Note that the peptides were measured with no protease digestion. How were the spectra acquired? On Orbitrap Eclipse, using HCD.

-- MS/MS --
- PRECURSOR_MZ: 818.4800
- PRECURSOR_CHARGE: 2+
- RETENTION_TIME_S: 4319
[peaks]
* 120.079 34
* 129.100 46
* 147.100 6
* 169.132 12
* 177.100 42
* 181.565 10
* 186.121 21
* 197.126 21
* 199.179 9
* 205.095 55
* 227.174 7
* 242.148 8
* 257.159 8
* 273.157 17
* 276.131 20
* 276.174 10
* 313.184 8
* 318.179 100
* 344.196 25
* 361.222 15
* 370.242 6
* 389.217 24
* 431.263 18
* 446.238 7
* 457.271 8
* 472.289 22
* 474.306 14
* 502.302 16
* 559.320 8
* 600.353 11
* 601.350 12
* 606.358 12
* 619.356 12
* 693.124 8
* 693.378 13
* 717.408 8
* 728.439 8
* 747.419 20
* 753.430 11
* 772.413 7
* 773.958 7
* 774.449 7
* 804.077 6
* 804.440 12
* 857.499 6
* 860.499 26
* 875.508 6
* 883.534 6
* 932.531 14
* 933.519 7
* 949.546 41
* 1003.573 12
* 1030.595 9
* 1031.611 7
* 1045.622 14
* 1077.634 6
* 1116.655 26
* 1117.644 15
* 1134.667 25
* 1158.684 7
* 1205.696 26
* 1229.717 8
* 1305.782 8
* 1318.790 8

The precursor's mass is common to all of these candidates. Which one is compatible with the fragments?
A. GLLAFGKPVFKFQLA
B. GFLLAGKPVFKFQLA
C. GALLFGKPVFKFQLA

B, peptide GFLLAGKPVFKFQLA.

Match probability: 99%
Fragment ions: y5 (606.358), y6 (753.430), y8 (949.546), y9 (1077.634), y10 (1134.667), y11 (1205.696), y12 (1318.790), b2 (205.095), b3 (318.179), b4 (431.263), b5 (502.302), b6 (559.320), b9 (883.534), b10 (1030.595), b11 (1158.684), b12 (1305.782), b13++ (717.408), b14++ (773.958), y3-H2O (313.184), y8-NH3 (932.531), y10-NH3 (1117.644), a2 (177.100), a5 (474.306), internal PV-CO (169.132), internal GK (186.121), internal PV (197.126), internal LL-CO (199.179), internal LL (227.174), internal QL (242.148), internal AGK (257.159), internal FQ (276.131), internal PVF (344.196), internal LAGK (370.242), internal FQL (389.217), internal KPVF (472.289), internal PVFKF (619.356), internal PVFKFQ (747.419), F immonium (120.079)